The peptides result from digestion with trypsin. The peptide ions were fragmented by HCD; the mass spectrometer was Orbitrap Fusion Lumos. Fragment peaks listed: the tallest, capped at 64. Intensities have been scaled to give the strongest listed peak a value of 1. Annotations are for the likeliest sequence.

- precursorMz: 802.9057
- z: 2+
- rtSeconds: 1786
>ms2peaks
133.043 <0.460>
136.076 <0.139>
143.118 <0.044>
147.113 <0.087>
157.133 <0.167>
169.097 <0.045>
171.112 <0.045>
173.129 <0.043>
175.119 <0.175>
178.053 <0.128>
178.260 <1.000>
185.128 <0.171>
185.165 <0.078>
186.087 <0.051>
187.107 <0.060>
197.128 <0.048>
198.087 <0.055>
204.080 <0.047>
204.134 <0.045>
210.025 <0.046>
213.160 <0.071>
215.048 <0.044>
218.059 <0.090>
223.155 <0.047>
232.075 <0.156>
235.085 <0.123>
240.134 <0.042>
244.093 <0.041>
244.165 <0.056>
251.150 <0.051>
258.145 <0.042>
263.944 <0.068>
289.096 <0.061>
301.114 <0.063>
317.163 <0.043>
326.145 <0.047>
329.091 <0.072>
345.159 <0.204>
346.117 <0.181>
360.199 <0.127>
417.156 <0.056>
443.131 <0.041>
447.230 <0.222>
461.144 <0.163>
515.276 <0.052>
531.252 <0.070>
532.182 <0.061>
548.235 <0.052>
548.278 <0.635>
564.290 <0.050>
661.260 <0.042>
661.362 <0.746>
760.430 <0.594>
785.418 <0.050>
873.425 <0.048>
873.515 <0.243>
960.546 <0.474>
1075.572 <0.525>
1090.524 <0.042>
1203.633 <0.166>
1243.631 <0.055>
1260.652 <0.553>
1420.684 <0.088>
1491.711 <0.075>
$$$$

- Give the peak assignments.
  C(cam) immonium at 133.043, a2 at 157.133, y1 at 175.119, b2 at 185.128, int LV-CO at 185.165, int GQ at 186.087, int AC[Carbamidomethyl]-CO at 204.080, int LV at 213.160, int C[Carbamidomethyl]G at 218.059, int AC[Carbamidomethyl] at 232.075, int QD at 244.093, int AC[Carbamidomethyl]G at 289.096, int GQD at 301.114, a3 at 317.163, b3 at 345.159, int C[Carbamidomethyl]GQ at 346.117, y3 at 360.199, int AC[Carbamidomethyl]GQ at 417.156, y4 at 447.230, int C[Carbamidomethyl]GQD at 461.144, y5-NH3 at 531.252, y5 at 548.278, y6 at 661.362, y7 at 760.430, y8 at 873.515, y9 at 960.546, y10 at 1075.572, y11 at 1203.633, y12-NH3 at 1243.631, y12 at 1260.652, y13 at 1420.684, y14 at 1491.711

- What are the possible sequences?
  IAC[Carbamidomethyl]GQDSLVITSGQR, 0.99

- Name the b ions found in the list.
  b2 and b3.

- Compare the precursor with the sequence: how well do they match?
  Since the calculated m/z is 802.9067, the error works out to -1.2 ppm.

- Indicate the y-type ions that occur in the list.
  y1, y3, y4, y5, y6, y7, y8, y9, y10, y11, y12, y13 and y14.